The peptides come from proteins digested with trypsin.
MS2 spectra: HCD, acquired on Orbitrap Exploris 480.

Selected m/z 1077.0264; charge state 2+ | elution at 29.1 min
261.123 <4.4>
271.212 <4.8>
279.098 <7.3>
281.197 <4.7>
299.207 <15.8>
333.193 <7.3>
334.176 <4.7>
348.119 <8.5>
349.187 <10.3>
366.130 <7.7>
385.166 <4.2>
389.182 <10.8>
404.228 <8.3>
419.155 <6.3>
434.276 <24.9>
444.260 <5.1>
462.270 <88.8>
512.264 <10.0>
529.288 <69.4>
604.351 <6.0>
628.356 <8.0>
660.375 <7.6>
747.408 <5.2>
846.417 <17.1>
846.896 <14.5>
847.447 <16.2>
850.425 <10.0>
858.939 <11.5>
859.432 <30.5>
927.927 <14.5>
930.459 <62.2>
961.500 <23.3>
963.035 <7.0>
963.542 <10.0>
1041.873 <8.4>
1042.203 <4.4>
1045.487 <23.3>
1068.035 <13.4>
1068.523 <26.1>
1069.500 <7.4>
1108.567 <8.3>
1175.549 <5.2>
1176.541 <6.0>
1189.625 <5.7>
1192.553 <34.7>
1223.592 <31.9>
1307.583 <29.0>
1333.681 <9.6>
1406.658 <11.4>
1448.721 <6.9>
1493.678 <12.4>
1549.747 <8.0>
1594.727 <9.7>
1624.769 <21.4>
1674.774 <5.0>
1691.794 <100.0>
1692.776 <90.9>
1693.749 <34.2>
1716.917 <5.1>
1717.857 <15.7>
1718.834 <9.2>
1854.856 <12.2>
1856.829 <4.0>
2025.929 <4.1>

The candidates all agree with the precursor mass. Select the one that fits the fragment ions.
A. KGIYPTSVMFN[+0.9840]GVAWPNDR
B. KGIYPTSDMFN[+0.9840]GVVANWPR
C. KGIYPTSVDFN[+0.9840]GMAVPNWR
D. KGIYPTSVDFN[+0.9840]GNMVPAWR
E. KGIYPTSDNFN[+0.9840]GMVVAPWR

D. The number of matched b and y ions is 12 for A, 10 for B, 17 for C, 20 for D and 13 for E.

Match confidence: 99%
Fragment ions:
1691.794,y15
462.270,b4
529.288,y4
930.459,y8
1192.553,y10
1223.592,b11
1307.583,y11
1068.523,prec-NH3++
434.276,a4
961.500,b9
1045.487,y9
1624.769,b15
299.207,b3
927.927,y16++
1493.678,y13
1854.856,y16
1406.658,y12
512.264,y4-NH3
1594.727,y14
1108.567,b10
628.356,y5
660.375,b6
747.408,b7
444.260,b4-H2O
1674.774,y15-NH3
271.212,a3
281.197,b3-H2O
334.176,internal GIY
261.123,internal YP